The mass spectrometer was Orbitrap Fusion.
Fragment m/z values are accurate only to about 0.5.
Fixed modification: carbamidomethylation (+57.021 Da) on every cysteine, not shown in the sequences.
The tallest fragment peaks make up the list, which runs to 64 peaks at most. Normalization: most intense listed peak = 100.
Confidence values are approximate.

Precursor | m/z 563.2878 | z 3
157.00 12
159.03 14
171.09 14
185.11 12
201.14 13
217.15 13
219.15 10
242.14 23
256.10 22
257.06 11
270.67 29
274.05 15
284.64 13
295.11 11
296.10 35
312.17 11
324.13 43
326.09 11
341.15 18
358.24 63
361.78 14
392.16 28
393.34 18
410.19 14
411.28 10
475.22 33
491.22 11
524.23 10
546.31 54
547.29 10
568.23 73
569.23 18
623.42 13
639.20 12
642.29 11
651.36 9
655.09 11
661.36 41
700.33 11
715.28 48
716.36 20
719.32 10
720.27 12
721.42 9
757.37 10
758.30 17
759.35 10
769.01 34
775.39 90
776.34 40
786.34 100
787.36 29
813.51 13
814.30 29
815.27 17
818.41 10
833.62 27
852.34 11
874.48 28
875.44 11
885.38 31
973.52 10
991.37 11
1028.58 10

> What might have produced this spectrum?
HWPFM[+15.9949]VVNDAGR[+10.0083]PK[+8.0142] 99%

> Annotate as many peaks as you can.
786.34 (a6+) | 775.39 (y7+) | 568.23 (b4+) | 358.24 (b5++) | 546.31 (y5+) | 715.28 (b5+) | 324.13 (b2+) | 661.36 (y6+) | 776.34 (y7+ 13C) | 296.10 (a2+) | 475.22 (y4+) | 814.30 (b6+) | 874.48 (y8+) | 716.36 (b5+ 13C) | 569.23 (b4+ 13C) | 815.27 (b6+ 13C) | 159.03 (imm. W) | 284.64 (b4++) | 875.44 (y8+ 13C) | 719.32 (b12++) | 547.29 (y5+ 13C) | 973.52 (y9+)